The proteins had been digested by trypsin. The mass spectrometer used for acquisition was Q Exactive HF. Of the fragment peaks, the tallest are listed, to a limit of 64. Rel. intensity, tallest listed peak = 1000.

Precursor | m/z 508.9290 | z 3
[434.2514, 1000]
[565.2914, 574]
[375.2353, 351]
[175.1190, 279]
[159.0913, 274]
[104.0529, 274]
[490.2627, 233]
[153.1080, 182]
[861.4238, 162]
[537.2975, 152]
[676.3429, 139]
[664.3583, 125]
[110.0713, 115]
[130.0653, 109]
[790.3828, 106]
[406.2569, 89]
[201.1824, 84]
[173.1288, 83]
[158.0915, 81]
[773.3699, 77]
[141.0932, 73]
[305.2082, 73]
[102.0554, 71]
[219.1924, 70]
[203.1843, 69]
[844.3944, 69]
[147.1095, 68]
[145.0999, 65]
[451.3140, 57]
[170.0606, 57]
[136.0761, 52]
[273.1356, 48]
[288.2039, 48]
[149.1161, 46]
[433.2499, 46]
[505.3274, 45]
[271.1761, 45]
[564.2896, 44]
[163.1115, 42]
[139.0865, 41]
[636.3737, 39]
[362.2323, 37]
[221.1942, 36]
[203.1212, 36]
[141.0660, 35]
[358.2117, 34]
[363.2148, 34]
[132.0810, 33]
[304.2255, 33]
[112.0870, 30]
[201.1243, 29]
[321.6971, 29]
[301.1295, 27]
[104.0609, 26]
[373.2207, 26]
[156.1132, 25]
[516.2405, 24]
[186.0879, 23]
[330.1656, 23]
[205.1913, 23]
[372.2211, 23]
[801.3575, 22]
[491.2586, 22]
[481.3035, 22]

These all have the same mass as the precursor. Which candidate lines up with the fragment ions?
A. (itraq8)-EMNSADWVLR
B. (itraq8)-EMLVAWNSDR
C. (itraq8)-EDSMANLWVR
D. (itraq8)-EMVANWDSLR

Candidate D, (itraq8)-EMVANWDSLR. Matches among the b and y ions: 4 for A, 3 for B, 2 for C and 10 for D.

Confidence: 99%
Annotated peaks: 434.2514 b1 | 565.2914 b2 | 375.2353 y3 | 175.1190 y1 | 159.0913 W immonium | 104.0529 M immonium | 490.2627 y4 | 861.4238 y7 | 537.2975 a2 | 676.3429 y5 | 664.3583 b3 | 790.3828 y6 | 406.2569 a1 | 173.1288 internal SL-CO | 158.0915 y1-NH3 | 773.3699 y6-NH3 | 102.0554 E immonium | 844.3944 y7-NH3 | 273.1356 internal NW-CO | 288.2039 y2 | 271.1761 y2-NH3 | 636.3737 a3 | 358.2117 y3-NH3 | 112.0870 R-NH3 immonium | 201.1243 internal SL | 301.1295 internal NW | 186.0879 internal AN | 330.1656 y5-NH3++